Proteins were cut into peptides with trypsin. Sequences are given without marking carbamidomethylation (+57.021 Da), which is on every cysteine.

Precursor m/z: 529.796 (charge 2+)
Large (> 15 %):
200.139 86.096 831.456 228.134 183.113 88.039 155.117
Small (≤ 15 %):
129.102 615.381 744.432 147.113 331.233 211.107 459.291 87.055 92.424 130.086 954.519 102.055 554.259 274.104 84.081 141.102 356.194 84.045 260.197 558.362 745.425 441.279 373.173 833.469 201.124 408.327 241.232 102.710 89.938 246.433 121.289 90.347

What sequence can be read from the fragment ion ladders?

From precursor m/z 529.796 and charge 2+, the neutral mass comes to 1057.577 Da.

y-ion series, C-terminus onward, starting at 19.018 (water plus a proton):
y1 147.113: +128.095 = K
y2 260.197: +113.084 = L/I
y3 331.233: +71.036 = A
y4 459.291: +128.058 = Q
y5 558.362: +99.071 = V
y6 615.381: +57.019 = G
y8 831.456: +216.075 = a mass that would fit D + T, or E + S
Difference between MH+ and the last y ion: 227.13 = a mass that would fit A + R, or L/I + N, or Q + V

The steps fix [227.13][216.075]GVQALK, where a mass stands for residues that they leave open. I and L are not distinguished.

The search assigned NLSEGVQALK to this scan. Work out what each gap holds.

227.13 Da is NL, whose residues add up to 227.127.
216.075 Da is SE, whose residues add up to 216.075.
Peptide mass: 1057.577 Da (calculated).

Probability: 0.99
Labelled peaks: 147.113 y(1); 260.197 y(2); 331.233 y(3); 459.291 y(4); 558.362 y(5); 615.381 y(6); 831.456 y(8); 228.134 b(2); 129.102 y(1)-H2O; 130.086 y(1)-NH3; 441.279 y(4)-H2O; 211.107 b(2)-NH3; 87.055 a(1); 200.139 a(2); 183.113 int LS-H2O; 201.124 int LS; 274.104 int SEG; 356.194 int GVQA; 373.173 int SEGV; 84.045 imm(E-H2O); 84.081 imm(K-NH3); 86.096 imm(L/I); 102.055 imm(E)